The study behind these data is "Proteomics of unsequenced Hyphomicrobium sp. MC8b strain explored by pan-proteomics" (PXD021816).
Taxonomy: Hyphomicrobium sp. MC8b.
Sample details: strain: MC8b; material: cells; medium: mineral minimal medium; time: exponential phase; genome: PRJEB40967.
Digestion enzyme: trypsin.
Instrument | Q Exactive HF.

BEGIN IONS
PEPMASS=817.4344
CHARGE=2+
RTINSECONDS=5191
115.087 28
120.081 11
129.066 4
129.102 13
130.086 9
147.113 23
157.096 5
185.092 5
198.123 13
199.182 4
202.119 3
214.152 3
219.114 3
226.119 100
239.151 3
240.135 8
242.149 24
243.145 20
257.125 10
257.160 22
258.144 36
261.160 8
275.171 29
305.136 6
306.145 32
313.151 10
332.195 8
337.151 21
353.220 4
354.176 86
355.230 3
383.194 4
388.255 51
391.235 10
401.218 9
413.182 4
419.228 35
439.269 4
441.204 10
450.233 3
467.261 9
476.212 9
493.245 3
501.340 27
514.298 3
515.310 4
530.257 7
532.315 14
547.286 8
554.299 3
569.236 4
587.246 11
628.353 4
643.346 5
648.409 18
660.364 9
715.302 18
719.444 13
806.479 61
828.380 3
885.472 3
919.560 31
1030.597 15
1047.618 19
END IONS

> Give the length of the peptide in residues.
Residues: 14.

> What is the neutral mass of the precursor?
Evaluating 2 × (m/z − 1.00728) gives 1632.854 Da.

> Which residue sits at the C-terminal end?
That is lysine (K).

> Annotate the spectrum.
147.113 [y1], 275.171 [y2], 388.255 [y3], 501.340 [y4], 648.409 [y5], 719.444 [y6], 806.479 [y7], 919.560 [y8], 1047.618 [y9], 587.246 [b5], 715.302 [b6], 828.380 [b7], 129.102 [y1-H2O], 130.086 [y1-NH3], 257.160 [y2-H2O], 258.144 [y2-NH3], 1030.597 [y9-NH3], 515.310 [y9-H2O 2+], 628.353 [y11-NH3 2+], 569.236 [b5-H2O], 306.145 [int SAF], 313.151 [int SPQ], 332.195 [int AFI], 354.176 [int PQQ], 355.230 [int ILQ], 419.228 [int ISAF], 467.261 [int PQQI], 476.212 [int YSPQ], 120.081 [imm. F]

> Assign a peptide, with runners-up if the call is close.
[Gln->pyro-Glu]-QYSPQQISAFILQK (very high, 99%)

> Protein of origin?
Chaperone protein DnaK (dnaK, A0A1I7NT71, Hyphomicrobium facile), residues 109 to 122 (other genes whose proteins hold it: 1).